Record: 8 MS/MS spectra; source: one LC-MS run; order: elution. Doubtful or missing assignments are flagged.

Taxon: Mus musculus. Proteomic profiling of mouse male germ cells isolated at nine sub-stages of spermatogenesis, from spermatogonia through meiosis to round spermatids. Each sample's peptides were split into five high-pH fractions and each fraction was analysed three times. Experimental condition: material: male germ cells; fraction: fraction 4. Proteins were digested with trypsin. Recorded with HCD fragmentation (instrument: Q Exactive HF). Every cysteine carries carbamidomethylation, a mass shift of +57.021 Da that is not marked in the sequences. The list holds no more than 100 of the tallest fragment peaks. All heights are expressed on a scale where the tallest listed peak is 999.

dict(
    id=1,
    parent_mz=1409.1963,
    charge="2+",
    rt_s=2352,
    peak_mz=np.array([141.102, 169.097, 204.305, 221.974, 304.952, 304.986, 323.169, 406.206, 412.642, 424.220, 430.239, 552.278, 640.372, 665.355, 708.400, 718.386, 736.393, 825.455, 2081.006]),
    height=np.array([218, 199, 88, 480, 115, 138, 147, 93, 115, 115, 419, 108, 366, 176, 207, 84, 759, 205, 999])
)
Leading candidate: APPQTQLPSGASSGTGSASATHGGAPLPGTR via the M+1 peak (60%); or another sequence or form (40%)
Neutral mass: 2816.378 Da (M+1 peak)
Matched peaks: 430.239 is y4 | 640.372 is y6 | 825.455 is y9 | 2081.006 is y24 | 169.097 is b2 | 736.393 is b7 | 718.386 is b7-H2O | 141.102 is a2 | 708.400 is a7 | 323.169 is PPQ internal | 424.220 is PPQT internal | 552.278 is PPQTQ internal | 665.355 is PPQTQL internal

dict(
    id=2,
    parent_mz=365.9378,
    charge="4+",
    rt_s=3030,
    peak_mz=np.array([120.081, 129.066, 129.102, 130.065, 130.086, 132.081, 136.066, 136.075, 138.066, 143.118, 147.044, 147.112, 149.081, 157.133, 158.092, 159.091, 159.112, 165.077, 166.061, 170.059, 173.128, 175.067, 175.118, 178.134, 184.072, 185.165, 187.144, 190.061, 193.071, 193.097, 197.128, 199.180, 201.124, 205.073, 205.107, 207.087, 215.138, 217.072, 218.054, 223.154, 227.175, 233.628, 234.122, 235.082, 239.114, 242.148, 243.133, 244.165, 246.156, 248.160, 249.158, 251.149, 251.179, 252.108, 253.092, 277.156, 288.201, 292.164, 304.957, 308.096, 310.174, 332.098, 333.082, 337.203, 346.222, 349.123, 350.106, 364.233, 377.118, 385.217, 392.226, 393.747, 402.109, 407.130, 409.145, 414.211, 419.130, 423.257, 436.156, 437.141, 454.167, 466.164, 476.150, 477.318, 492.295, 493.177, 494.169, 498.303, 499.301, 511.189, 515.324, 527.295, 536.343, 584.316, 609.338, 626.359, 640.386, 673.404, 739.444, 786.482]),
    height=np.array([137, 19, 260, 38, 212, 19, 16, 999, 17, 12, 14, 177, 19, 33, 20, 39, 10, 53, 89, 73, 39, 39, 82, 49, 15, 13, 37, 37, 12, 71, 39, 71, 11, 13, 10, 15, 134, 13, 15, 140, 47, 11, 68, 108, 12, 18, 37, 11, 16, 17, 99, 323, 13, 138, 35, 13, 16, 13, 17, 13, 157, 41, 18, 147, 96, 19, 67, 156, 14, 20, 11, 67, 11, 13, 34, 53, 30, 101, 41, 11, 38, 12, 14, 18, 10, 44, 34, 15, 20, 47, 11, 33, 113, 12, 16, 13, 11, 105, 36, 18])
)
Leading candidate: NHDSGYLHLLYK via the M+1 peak (99%)
Explained intensity: 67%; Bond coverage: 10 of 11; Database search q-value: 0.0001; From protein: Nuclear pore complex protein Nup214 (Nup214, Q80U93); Position in protein: 783-794; Neutral mass: 1459.722 Da (M+1 peak); Residues the ladder does not order: N1-H2
Matched peaks: 147.112 is y1 | 310.174 is y2 | 423.257 is y3 | 536.343 is y4 | 673.404 is y5 | 337.203 is y5^2 | 786.482 is y6 | 393.747 is y6^2 | 252.108 is b2 | 184.072 is b3^2 | 454.167 is b4 | 511.189 is b5 | 129.102 is y1-H2O | 130.086 is y1-NH3 | 292.164 is y2-H2O | 235.082 is b2-NH3 | 349.123 is b3-H2O | 350.106 is b3-NH3 | 175.067 is b3-H2O^2 | 436.156 is b4-H2O | 437.141 is b4-NH3 | 493.177 is b5-H2O | 494.169 is b5-NH3 | 199.180 is LL-CO internal | 223.154 is LH-CO internal | 227.175 is LL internal | 249.158 is YL-CO internal | 251.149 is LH internal | 253.092 is HD internal | 277.156 is YL internal | 364.233 is LHL internal | 414.211 is YLH internal | 477.318 is LHLL internal | 527.295 is YLHL internal | 136.075 is Imm-Y

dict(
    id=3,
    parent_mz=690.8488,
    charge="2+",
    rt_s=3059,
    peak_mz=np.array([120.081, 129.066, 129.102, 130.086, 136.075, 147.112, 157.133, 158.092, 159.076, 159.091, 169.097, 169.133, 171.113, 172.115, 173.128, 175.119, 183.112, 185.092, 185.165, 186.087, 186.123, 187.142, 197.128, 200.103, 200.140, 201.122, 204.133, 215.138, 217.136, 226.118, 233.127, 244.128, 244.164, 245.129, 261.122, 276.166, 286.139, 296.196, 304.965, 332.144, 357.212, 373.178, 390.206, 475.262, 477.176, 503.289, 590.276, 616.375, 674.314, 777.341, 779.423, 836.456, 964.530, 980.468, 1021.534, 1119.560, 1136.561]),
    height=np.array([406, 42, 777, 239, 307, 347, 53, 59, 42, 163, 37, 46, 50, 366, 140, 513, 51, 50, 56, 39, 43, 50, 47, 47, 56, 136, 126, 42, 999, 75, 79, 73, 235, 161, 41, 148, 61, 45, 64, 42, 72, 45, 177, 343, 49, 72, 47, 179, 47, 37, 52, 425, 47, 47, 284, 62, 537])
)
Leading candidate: MIDGQGYLITNR (99%)
Explained intensity: 45%; Bond coverage: 7 of 11; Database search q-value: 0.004; From protein: DNA polymerase epsilon catalytic subunit A (Pole, Q9WVF7); Position in protein: 299-310; Neutral mass: 1379.683 Da; Residues the ladder does not order: M1-I2, G4-Q5, G6-Y7, T10-N11
Matched peaks: 175.119 is y1 | 390.206 is y3 | 503.289 is y4 | 616.375 is y5 | 836.456 is y7 | 1021.534 is y9 | 1136.561 is y10 | 245.129 is b2 | 158.092 is y1-NH3 | 373.178 is y3-NH3 | 217.136 is a2 | 186.087 is GQ internal | 187.142 is IT-CO internal | 197.128 is IT-H2O internal | 215.138 is IT internal | 286.139 is IDG internal | 136.075 is Imm-Y

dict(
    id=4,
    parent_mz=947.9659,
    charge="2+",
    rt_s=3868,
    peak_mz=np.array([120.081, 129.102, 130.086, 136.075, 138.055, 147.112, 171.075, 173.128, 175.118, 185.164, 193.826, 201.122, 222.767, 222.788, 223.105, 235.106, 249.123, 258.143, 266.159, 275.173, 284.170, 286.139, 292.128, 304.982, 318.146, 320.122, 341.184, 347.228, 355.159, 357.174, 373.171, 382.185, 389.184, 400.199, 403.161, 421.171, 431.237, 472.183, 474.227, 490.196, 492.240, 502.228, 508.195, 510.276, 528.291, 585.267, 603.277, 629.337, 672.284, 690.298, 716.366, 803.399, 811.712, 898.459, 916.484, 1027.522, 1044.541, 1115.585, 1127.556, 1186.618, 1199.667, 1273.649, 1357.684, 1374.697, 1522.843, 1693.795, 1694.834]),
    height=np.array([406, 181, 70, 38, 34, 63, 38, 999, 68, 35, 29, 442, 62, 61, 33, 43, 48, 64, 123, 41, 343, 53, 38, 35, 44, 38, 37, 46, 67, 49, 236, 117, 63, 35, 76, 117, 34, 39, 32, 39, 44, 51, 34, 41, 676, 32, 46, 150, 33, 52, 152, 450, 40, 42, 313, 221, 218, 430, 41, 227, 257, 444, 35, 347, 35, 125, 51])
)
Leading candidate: SIGDFTSAAQLSSTPFHK via the M+1 peak (99%)
Explained intensity: 82%; Bond coverage: 16 of 17; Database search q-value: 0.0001; From protein: Mitotic checkpoint serine/threonine-protein kinase BUB1 (Bub1, O08901); Position in protein: 582-599; Neutral mass: 1893.917 Da (M+1 peak); Residues the ladder does not order: S1-I2
Matched peaks: 147.112 is y1 | 284.170 is y2 | 431.237 is y3 | 528.291 is y4 | 629.337 is y5 | 716.366 is y6 | 803.399 is y7 | 916.484 is y8 | 1044.541 is y9 | 1115.585 is y10 | 1186.618 is y11 | 1273.649 is y12 | 1374.697 is y13 | 1693.795 is y16 | 201.122 is b2 | 258.143 is b3 | 373.171 is b4 | 129.102 is y1-H2O | 130.086 is y1-NH3 | 266.159 is y2-H2O | 510.276 is y4-H2O | 1027.522 is y9-NH3 | 1357.684 is y13-NH3 | 355.159 is b4-H2O | 502.228 is b5-H2O | 603.277 is b6-H2O | 690.298 is b7-H2O | 173.128 is a2 | 249.123 is FT internal | 286.139 is IGD internal | 320.122 is GDF internal | 382.185 is PFH internal | 421.171 is GDFT internal | 120.081 is Imm-F

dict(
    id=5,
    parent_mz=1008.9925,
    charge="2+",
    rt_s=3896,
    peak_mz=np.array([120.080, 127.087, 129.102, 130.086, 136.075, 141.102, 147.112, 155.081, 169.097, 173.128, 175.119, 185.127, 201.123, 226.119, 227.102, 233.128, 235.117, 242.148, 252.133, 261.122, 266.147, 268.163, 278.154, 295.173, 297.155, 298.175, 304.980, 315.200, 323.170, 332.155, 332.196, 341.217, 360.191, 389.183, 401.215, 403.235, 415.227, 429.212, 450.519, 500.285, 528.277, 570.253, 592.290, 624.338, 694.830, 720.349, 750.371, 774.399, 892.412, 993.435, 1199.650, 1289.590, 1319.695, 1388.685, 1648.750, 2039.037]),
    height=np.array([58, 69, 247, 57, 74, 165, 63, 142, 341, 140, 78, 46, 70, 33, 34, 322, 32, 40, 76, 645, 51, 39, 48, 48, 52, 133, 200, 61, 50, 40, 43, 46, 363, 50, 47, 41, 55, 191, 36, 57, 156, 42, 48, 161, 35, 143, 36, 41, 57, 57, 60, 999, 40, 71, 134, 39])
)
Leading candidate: SLPAPYVPAQTGN[+0.9840]QWQMK (95%)
Explained intensity: 69%; Bond coverage: 11 of 17; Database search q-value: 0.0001; From protein: Doublesex- and mab-3-related transcription factor 1 (Dmrt1, Q9QZ59); Position in protein: 257-274; Neutral mass: 2015.970 Da; Residues the ladder does not order: S1-L2, P5-Y6, P8-Q10, G12-N13, W15-Q16
Matched peaks: 147.112 is y1 | 278.154 is y2 | 592.290 is y4 | 720.349 is y5 | 892.412 is y7 | 993.435 is y8 | 1289.590 is y11 | 1388.685 is y12 | 694.830 is y12^2 | 1648.750 is y14 | 201.123 is b2 | 298.175 is b3 | 129.102 is y1-H2O | 130.086 is y1-NH3 | 261.122 is y2-NH3 | 389.183 is y3-NH3 | 173.128 is a2 | 141.102 is PA-CO internal | 169.097 is PA internal | 266.147 is PAP internal | 268.163 is VPA internal | 297.155 is PAQ internal | 360.191 is PYV internal | 429.212 is PAPY internal | 528.277 is PAPYV internal | 570.253 is PAQTGN[+0.9840] internal | 136.075 is Imm-Y

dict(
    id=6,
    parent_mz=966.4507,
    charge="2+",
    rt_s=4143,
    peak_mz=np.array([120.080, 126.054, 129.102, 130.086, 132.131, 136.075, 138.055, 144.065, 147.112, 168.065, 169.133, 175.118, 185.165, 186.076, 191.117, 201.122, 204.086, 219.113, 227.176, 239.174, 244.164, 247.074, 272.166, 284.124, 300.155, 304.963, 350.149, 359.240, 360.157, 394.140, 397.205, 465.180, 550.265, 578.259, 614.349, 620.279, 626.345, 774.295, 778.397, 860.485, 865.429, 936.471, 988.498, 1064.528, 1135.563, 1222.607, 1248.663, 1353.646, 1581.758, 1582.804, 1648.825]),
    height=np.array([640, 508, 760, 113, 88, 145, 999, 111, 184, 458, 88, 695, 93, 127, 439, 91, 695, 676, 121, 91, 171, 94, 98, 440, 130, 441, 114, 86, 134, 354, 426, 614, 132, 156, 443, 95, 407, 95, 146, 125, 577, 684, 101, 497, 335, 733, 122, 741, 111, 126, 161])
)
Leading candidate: AFMDIMSAQASSGSTSALR via the M+1 peak (99%)
Explained intensity: 50%; Bond coverage: 12 of 18; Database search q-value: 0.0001; From protein: RRP12-like protein (Rrp12, Q6P5B0); Position in protein: 193-211; Neutral mass: 1930.887 Da (M+1 peak); Residues the ladder does not order: A1-F2, S12-S16, A17-L18
Matched peaks: 175.118 is y1 | 359.240 is y3 | 778.397 is y8 | 865.429 is y9 | 936.471 is y10 | 1064.528 is y11 | 1135.563 is y12 | 1222.607 is y13 | 1353.646 is y14 | 1581.758 is y16 | 219.113 is b2 | 350.149 is b3 | 465.180 is b4 | 578.259 is b5 | 191.117 is a2 | 550.265 is a5 | 247.074 is MD internal | 360.157 is MDI internal | 394.140 is FMD internal | 120.080 is Imm-F

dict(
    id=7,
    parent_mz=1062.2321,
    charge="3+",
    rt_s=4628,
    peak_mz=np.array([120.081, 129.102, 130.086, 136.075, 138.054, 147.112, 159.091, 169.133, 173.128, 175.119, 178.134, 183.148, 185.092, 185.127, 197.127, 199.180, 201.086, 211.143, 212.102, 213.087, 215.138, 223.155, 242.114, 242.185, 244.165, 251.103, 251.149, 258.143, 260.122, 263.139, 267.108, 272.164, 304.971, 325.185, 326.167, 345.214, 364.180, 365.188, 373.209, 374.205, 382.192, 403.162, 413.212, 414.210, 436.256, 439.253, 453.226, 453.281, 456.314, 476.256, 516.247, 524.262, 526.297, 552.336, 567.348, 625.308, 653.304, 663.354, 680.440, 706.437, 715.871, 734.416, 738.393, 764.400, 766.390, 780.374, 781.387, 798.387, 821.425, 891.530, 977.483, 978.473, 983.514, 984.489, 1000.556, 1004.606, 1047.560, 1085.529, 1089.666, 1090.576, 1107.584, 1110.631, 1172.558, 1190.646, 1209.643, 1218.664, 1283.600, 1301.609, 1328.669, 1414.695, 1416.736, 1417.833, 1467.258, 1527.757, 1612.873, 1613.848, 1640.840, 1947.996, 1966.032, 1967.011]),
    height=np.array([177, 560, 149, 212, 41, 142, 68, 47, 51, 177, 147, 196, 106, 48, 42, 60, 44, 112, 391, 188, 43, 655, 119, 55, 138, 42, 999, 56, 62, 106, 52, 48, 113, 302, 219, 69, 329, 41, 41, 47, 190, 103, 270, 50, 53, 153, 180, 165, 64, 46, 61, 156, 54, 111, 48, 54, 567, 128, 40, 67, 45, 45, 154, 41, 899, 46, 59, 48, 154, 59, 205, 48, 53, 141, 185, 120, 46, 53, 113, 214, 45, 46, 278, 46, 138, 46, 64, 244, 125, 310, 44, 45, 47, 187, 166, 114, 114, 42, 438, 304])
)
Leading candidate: HLMAAEIPNIKPDILIIESTYGTHIHEK via the M+1 peak (99%)
Explained intensity: 74%; Bond coverage: 23 of 27; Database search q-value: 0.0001; From protein: Cleavage and polyadenylation specificity factor subunit 3 (Cpsf3, Q9QXK7); Position in protein: 187-214; Neutral mass: 3183.674 Da (M+1 peak); Residues the ladder does not order: H1-L2, P8-N9, P12-D13, H26-E27
Matched peaks: 147.112 is y1 | 413.212 is y3 | 526.297 is y4 | 663.354 is y5 | 764.400 is y6 | 821.425 is y7 | 984.489 is y8 | 1085.529 is y9 | 1172.558 is y10 | 1301.609 is y11 | 1414.695 is y12 | 1527.757 is y13 | 1640.840 is y14 | 1966.032 is y17 | 983.514 is y17^2 | 1047.560 is y18^2 | 1209.643 is y21^2 | 1467.258 is y26^2 | 251.149 is b2 | 382.192 is b3 | 453.226 is b4 | 524.262 is b5 | 653.304 is b6 | 766.390 is b7 | 977.483 is b9 | 1090.576 is b10 | 1218.664 is b11 | 715.871 is b13^2 | 129.102 is y1-H2O | 130.086 is y1-NH3 | 258.143 is y2-H2O | 1283.600 is y11-H2O | 1947.996 is y17-H2O | 364.180 is b3-H2O | 223.155 is a2 | 625.308 is a6 | 738.393 is a7 | 183.148 is IP-CO internal | 185.092 is PD-CO internal | 201.086 is AE internal | 211.143 is IP internal | 212.102 is PN internal | 213.087 is PD internal | 242.185 is IK internal | 267.108 is HE internal | 325.185 is IPN internal | 326.167 is PDI internal | 403.162 is MAAE internal | 439.253 is PDIL internal | 453.281 is PNIK internal | 552.336 is PDILI internal | 136.075 is Imm-Y

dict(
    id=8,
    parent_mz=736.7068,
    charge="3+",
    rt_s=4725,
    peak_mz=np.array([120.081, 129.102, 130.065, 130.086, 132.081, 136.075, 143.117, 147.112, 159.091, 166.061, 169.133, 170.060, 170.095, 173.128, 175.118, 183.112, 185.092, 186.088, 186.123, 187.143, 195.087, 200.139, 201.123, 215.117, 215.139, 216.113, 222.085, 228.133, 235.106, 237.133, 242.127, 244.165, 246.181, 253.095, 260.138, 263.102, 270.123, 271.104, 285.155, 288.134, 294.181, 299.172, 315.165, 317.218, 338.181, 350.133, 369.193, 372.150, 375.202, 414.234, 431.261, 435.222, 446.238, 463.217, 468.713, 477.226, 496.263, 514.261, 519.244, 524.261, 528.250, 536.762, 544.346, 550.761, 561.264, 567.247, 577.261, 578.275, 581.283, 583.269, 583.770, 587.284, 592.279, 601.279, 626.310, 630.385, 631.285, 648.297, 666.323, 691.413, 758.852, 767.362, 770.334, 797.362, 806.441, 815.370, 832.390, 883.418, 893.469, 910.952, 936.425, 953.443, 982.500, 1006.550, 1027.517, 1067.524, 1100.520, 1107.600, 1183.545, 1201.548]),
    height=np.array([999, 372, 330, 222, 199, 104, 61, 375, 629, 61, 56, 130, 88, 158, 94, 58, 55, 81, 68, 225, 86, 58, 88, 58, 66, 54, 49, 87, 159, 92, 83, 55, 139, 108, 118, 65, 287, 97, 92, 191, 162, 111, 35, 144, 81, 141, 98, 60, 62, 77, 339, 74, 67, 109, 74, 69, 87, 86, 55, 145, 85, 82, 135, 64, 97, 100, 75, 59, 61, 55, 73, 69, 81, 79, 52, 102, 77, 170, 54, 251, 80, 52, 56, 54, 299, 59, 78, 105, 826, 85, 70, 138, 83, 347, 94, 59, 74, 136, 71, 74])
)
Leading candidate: WTVHGKEDFTLSDFINAVK via the M+1 peak (99%)
Explained intensity: 71%; Bond coverage: 15 of 18; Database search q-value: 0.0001; From protein: Ubiquitin-like modifier-activating enzyme 6 (Uba6, Q8C7R4); Position in protein: 958-976; Neutral mass: 2207.099 Da (M+1 peak); Residues the ladder does not order: W1-T2, K6-D8
Matched peaks: 147.112 is y1 | 246.181 is y2 | 317.218 is y3 | 431.261 is y4 | 544.346 is y5 | 691.413 is y6 | 806.441 is y7 | 893.469 is y8 | 1006.550 is y9 | 1107.600 is y10 | 910.952 is y16^2 | 288.134 is b2 | 524.261 is b4 | 581.283 is b5 | 953.443 is b8 | 477.226 is b8^2 | 1100.520 is b9 | 550.761 is b9^2 | 1201.548 is b10 | 601.279 is b10^2 | 758.852 is b13^2 | 832.390 is b14^2 | 129.102 is y1-H2O | 130.086 is y1-NH3 | 414.234 is y4-NH3 | 270.123 is b2-H2O | 369.193 is b3-H2O | 936.425 is b8-NH3 | 468.713 is b8-NH3^2 | 1183.545 is b10-H2O | 592.279 is b10-H2O^2 | 260.138 is a2 | 496.263 is a4 | 173.128 is TV-CO internal | 183.112 is TV-H2O internal | 186.088 is NA internal | 186.123 is GK internal | 187.143 is TL-CO internal | 195.087 is HG internal | 200.139 is IN-CO internal | 201.123 is TV internal | 215.139 is TL internal | 228.133 is IN internal | 235.106 is DF-CO internal | 237.133 is VH internal | 263.102 is DF internal | 285.155 is NAV internal | 299.172 is INA internal | 315.165 is GKE internal | 338.181 is TVH internal | 350.133 is SDF internal | 375.202 is FIN internal | 446.238 is FINA internal | 463.217 is LSDF internal | 120.081 is Imm-F | 159.091 is Imm-W